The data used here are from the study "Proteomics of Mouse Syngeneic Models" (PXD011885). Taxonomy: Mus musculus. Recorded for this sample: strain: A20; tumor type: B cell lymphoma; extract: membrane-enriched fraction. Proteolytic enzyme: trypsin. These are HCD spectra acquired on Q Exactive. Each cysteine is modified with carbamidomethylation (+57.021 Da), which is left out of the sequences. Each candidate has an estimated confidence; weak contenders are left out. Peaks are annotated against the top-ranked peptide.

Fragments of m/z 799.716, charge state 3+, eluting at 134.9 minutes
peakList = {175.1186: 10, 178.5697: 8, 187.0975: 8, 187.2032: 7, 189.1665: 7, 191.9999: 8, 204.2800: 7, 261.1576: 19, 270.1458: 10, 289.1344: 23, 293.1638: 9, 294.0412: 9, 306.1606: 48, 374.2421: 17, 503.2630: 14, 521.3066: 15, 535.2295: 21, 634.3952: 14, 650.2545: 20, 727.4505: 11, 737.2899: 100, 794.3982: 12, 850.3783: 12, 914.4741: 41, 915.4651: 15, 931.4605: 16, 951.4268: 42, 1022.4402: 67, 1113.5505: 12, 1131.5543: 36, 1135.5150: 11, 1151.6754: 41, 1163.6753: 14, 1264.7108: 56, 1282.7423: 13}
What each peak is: 737.2899 = y6, 1022.4402 = y9, 951.4268 = y8, 1131.5543 = b12, 535.2295 = y4, 650.2545 = y5, 931.4605 = b10, 850.3783 = y7, 1113.5505 = b12-H2O, 175.1186 = y1, 270.1458 = b3-H2O
Shortlist:
1. LSSVGGETSLAEMIATLSDACER: 90%
PTMs: only the fixed ones | Calculated mass: 2396.1199 Da | Intensity explained: 45% | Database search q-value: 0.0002 | From protein: Kinase D-interacting substrate of 220 kDa (Kidins220, E9Q9B7) | Precursor neutral mass: 2396.126 Da